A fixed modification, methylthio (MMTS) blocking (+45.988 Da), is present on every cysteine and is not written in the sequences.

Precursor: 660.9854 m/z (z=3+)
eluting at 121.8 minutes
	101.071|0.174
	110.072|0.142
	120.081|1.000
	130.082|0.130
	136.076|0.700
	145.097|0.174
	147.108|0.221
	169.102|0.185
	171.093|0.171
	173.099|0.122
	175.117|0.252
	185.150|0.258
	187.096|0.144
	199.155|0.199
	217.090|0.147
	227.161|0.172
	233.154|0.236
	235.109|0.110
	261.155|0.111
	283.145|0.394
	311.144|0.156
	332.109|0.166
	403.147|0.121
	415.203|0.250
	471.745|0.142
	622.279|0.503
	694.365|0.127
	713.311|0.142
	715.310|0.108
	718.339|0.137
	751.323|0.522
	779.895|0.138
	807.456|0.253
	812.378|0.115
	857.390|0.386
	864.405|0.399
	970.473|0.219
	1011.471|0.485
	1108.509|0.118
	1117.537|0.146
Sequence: ISQNHNYIFLEGLQCR [good, 90%]
Molecular formula: C86H133N25O25S2
Precursor error: -0.1 ppm
Matched intensity: 51%
Backbone bonds with an ion: 6 of 15
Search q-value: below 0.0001
Protein match: Soluble scavenger receptor cysteine-rich domain-containing protein SSC5D (LOC426820, A0A8V0XE16)
Protein positions: 1754-1769
Protein's organism: Gallus gallus
Precursor neutral mass: 1979.934 Da
Residues the ladder does not order: I1-Y7, G12-C15
Fragment matches: [(175.117, "y1"), (622.279, "y5"), (751.323, "y6"), (864.405, "y7"), (1011.471, "y8"), (857.390, "b7"), (970.473, "b8"), (1117.537, "b9"), (101.071, "Q immonium"), (110.072, "H immonium"), (120.081, "F immonium"), (136.076, "Y immonium")]

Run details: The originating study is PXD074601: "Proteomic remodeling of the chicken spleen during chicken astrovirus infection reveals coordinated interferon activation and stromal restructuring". The sample is from Gallus gallus. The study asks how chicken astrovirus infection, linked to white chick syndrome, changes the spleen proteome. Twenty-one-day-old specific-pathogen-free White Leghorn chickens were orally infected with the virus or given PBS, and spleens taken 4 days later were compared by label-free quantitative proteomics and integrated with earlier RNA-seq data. Sample details: strain: specific-pathogen-free White Leghorn; material: spleen; time: 4 days post-infection. Digestion protease: trypsin. Spectra from Q Exactive.